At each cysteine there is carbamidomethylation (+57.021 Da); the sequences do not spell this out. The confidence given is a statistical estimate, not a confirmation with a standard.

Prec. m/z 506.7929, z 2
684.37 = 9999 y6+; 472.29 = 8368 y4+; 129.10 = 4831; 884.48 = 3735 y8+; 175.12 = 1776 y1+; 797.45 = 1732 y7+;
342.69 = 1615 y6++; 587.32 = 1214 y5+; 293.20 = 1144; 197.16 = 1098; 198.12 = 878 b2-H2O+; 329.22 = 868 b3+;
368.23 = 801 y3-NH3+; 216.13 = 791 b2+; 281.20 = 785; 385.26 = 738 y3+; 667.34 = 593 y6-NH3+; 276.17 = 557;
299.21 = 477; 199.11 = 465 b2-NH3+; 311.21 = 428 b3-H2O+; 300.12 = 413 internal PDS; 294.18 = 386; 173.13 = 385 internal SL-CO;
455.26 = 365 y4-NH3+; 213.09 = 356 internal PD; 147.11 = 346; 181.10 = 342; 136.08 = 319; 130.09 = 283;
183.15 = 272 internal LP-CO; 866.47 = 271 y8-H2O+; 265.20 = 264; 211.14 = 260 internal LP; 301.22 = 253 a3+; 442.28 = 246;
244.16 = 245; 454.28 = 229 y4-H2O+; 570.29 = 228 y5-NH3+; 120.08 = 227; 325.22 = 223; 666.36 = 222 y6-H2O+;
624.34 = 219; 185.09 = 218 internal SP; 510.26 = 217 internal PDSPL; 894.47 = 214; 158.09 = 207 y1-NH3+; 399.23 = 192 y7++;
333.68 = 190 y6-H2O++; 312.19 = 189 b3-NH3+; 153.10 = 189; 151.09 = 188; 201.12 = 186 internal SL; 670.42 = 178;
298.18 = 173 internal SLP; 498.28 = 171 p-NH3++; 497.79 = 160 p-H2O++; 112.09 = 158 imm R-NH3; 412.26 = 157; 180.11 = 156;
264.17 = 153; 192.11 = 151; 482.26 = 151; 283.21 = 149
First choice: KSLPDSPLR (0.99)
Formula: C44H77N13O14
Mass error: -0.0 ppm
Share of listed intensity explained: 74%
Precursor neutral mass: 1011.571 Da

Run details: The sample: run type: standard. Which fragmentation method? HCD. Sample: chemically synthesised peptides.